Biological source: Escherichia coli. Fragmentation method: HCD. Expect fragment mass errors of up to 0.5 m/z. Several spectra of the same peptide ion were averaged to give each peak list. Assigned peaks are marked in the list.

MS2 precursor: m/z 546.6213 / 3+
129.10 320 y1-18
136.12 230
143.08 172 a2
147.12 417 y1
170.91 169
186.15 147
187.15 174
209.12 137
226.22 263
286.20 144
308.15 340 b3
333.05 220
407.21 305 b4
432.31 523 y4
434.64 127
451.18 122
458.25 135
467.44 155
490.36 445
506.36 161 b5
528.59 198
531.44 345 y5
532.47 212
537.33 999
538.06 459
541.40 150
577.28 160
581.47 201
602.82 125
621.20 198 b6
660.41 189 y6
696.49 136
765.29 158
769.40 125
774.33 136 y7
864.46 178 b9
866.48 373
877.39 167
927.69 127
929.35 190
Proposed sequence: AVHVVDADGNEVVSVK
How sure: high, 99%
Mods: none
Matched intensity: 34%
From protein: Hydrogenase-2 large chain (hybC, P0ACE0)
Protein positions: 550-565